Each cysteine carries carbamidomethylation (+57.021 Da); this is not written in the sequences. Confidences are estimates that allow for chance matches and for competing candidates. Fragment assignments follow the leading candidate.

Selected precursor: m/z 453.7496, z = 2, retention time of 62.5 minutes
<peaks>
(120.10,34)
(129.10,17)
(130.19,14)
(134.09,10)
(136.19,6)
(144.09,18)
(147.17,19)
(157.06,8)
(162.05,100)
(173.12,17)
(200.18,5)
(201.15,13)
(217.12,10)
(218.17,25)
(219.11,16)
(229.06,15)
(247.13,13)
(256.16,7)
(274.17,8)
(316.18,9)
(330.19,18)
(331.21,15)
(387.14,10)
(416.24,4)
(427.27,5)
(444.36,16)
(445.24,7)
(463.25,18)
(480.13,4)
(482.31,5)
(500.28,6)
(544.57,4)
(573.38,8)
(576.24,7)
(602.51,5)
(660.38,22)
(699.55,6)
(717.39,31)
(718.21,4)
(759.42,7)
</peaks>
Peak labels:
imm(F) 120.10
y1-H2O 129.10
y1 147.17
a1 162.05
y2-H2O 200.18
y2-NH3 201.15
y2 218.17
b2-H2O 229.06
b2 247.13
b3-H2O 316.18
y3 331.21
y4-NH3 427.27
y4 444.36
b4 463.25
y5 573.38
b5 576.24
y6 660.38
y7-H2O 699.55
y7 717.39
y7 13C 718.21
Top hit: [Acetyl]-FGSELLAK, 0.85
PTMs: acetylation on the N-terminus
Molecular formula: C42H67N9O13
Order not fixed by the main ion series: none

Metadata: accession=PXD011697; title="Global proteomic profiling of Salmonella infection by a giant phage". Material from Salmonella phage SPN3US was analysed. Recorded for this sample: material: cells; medium: M9CA medium with glucose. Digested with trypsin. These spectra were measured on Orbitrap Fusion Lumos. Fragment masses are of low resolution, good to about 0.5 m/z.